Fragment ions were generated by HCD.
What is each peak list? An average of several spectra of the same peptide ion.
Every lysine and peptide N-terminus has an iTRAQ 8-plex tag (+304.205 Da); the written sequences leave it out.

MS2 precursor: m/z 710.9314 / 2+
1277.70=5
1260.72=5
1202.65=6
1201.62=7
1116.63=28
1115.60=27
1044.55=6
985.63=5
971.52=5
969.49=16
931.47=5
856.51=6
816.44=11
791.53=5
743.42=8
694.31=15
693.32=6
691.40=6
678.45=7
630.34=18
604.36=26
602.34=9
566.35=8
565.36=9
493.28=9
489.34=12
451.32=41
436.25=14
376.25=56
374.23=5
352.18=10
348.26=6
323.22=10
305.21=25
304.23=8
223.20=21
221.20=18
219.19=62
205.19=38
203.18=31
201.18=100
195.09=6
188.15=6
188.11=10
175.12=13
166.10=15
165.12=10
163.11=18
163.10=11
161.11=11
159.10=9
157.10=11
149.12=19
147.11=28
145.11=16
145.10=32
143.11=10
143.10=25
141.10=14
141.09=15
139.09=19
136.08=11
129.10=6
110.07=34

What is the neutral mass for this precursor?
Taking the proton mass 1.00728 off the m/z and then multiplying by 2 gives 1419.848 Da.

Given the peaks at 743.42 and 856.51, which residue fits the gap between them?
The residue mass of leucine or isoleucine (L/I) is 113.08, which matches the gap of 113.09.

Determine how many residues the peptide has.
Residue count: 7.

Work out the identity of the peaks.
451.32 y(1) +K, 565.36 y(2) +N, 678.45 y(3) +L, 791.53 y(4) +L, 436.25 b(1) +M, 493.28 b(2) +G, 630.34 b(3) +H, 743.42 b(4) +L, 856.51 b(5) +L, 602.34 a(3), 110.07 immonium H, 305.21 intact tag

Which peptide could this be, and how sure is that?
1. MGHLLNK, 0.99

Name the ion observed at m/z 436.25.
The identity of the m/z 436.25 peak is b(1): the first residue (M), charge 1+.

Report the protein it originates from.
GTP cyclohydrolase-2 (ribA, P0A7I7), residues 190 to 196.

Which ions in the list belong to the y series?
y1, y2, y3 and y4.